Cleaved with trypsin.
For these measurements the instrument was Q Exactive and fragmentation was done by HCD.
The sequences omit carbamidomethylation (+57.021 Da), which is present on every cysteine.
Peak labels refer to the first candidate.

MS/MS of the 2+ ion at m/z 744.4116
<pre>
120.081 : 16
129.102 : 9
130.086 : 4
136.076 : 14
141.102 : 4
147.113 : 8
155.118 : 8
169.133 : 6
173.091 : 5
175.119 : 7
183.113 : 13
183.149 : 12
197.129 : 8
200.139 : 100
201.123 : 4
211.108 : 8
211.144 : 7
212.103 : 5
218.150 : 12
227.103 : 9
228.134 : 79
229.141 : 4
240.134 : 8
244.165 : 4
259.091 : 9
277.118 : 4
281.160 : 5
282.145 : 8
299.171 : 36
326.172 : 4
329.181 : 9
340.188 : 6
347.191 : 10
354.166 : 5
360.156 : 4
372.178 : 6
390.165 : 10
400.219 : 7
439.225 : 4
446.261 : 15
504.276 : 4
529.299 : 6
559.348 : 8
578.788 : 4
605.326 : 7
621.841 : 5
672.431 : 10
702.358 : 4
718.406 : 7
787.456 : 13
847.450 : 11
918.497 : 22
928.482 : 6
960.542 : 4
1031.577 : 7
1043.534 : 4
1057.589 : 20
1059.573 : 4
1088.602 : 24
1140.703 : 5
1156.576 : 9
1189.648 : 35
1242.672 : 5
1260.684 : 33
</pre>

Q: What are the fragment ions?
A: 200.139 = a2, 228.134 = b2, 299.171 = b3, 1189.648 = y11, 1260.684 = y12, 1088.602 = y10, 918.497 = y8, 446.261 = y4, 787.456 = y7, 218.150 = y2, 347.191 = y3, 672.431 = y6, 329.181 = y3-18, 129.102 = y1-18, 282.145 = b3-17, 147.113 = y1, 559.348 = y5, 211.108 = b2-17, 1031.577 = y9, 400.219 = b4, 281.160 = b3-18, 1242.672 = y12-18, 621.841 = y12-18(2+), 173.091 = internal AT, 130.086 = y1-17, 360.156 = internal LMD, 201.123 = y2-17

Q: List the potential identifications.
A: NLATGLMDLLVEAK, probability 0.99